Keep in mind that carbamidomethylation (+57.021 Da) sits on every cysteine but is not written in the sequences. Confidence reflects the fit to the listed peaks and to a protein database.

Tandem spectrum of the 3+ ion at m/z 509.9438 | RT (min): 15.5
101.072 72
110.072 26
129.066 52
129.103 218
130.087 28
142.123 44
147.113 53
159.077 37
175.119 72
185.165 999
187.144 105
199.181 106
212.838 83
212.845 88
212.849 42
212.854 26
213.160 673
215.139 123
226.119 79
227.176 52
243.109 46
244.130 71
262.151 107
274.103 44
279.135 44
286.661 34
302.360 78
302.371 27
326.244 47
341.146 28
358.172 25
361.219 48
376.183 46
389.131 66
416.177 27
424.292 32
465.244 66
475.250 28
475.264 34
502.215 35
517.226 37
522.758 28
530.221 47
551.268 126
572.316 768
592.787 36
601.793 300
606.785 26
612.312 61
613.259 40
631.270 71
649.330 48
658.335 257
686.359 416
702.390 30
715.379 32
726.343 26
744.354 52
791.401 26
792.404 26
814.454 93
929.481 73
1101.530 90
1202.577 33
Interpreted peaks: 175.119 y(1); 262.151 y(2); 361.219 y(3); 475.264 y(4); 572.316 y(5); 286.661 y(5)^2+; 686.359 y(6); 814.454 y(7); 929.481 y(8); 465.244 y(8)^2+; 522.758 y(9)^2+; 1101.530 y(10); 551.268 y(10)^2+; 1202.577 y(11); 601.793 y(11)^2+; 658.335 y(12)^2+; 213.160 b(2); 326.244 b(3); 592.787 y(11)-H2O^2+; 649.330 y(12)-H2O^2+; 185.165 a(2); 159.077 int. TG; 187.144 int. LT-CO; 199.181 int. LL-CO; 215.139 int. LT; 227.176 int. LL; 244.130 int. DK; 274.103 int. TGD; 358.172 int. DKN; 389.131 int. TGDD; 416.177 int. GDDK
Candidates:
* VLLTGDDKNPNVSR: 99%
Modifications: none; Chemical formula: C64H110N20O23; Theoretical neutral mass: 1526.8053 Da; Explained intensity: 75%; Neutral mass: 1526.810 Da; Order not fixed by the main ion series: V1-L2

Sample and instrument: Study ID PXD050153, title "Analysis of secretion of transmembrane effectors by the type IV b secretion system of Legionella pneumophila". Source organism: Legionella pneumophila. Sucrose gradient membrane fractionation into 12 fractions, optional 8 M urea extraction, SDS-PAGE, in-gel trypsin/chymotrypsin digestion; Easy-nLC 1200 reversed phase 57 or 87 min gradient, Q Exactive HF data-dependent HCD. Digest: trypsin. Fragmentation was carried out by HCD.